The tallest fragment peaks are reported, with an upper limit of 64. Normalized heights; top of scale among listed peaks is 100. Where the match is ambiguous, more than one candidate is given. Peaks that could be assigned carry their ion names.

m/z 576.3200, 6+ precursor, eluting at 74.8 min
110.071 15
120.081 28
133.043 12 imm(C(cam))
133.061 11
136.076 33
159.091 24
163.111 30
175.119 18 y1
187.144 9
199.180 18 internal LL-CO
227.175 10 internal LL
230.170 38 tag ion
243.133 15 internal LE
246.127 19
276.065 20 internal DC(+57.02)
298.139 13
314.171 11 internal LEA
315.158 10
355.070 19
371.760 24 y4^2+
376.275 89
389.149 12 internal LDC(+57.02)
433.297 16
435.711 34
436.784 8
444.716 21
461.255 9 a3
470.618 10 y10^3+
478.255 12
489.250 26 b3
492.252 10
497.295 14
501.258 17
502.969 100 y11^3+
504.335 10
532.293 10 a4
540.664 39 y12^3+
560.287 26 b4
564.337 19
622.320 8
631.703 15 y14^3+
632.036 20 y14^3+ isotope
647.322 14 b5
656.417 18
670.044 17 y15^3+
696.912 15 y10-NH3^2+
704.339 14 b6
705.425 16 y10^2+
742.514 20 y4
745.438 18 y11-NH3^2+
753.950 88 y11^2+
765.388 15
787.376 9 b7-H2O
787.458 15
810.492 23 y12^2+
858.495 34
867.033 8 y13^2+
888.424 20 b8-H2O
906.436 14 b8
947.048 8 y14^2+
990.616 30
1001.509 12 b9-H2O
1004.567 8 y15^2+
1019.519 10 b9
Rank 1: (+229.16)-DGSASGTTLLEALDC(+57.02)ILPPTRPTDK(+229.16)PLR (prob. 0.99)
Modified residues: a TMT 6/10/11-plex tag on the N-terminus, carbamidomethylation on C15 and a TMT 6/10/11-plex tag on K25
Molecular formula: C144[13C]8H256N38[15N]2O48S
Theoretical neutral mass: 3451.8750 Da
Cleavages seen: 14 of 27
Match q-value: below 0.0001
Protein: Elongation factor 1-alpha 1 (Eef1a1, P10126)
Species: Mus musculus
Measured neutral mass: 3451.876 Da
Order not shown by the fragments: D1-S3, L10-L13, P19-D24, K25-L27

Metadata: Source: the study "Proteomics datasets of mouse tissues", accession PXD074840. The origin of the sample is Mus musculus. The sample: strain: C57BL/6N; sex: male and female mixed in TMT set. Protein cleavage by trypsin. Measured on Orbitrap Exploris 240 (HCD).